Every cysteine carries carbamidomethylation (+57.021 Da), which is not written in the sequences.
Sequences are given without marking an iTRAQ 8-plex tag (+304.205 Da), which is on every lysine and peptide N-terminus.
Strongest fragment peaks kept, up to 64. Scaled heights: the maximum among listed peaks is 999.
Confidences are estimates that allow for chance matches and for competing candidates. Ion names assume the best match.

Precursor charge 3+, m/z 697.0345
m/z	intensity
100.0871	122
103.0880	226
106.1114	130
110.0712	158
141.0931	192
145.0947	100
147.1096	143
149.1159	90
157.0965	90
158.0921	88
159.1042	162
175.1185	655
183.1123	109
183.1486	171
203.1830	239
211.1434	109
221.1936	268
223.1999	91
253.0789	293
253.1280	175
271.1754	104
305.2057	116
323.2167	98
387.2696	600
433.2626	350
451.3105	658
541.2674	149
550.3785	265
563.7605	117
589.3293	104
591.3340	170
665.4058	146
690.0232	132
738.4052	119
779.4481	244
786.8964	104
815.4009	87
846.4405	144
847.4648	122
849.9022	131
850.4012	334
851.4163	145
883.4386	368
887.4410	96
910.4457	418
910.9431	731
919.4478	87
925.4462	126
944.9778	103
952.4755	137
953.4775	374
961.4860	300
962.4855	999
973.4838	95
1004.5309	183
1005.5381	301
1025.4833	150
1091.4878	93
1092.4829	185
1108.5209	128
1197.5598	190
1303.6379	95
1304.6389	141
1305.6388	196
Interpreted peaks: 433.2626 b1, 451.3105 y1, 550.3785 y2, 591.3340 b3, 665.4058 y3, 738.4052 b4, 779.4481 y4, 910.4457 b6, 1025.4833 b7, 1108.5209 b8-18, 1197.5598 b9
Call: QGTFGDDTALNDVK (99%)
Bond coverage: 10 of 13 | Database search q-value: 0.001 | Protein: Putative vitelline membrane outer layer protein 1-like isoform X2 (C7M84_019194, A0A423SFH7) | Neutral mass: 2088.082 Da | Cleavage: one end was not made by the enzyme | Stretches of unproven order: G2-T3, G5-D6, T8-A9

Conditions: Source species: Penaeus vannamei. Experimental condition: material: hepatopancreas; treatment: white spot syndrome virus infection; time: 12 h post infection. Proteolysis: trypsin. Note that the instrument was Q Exactive HF.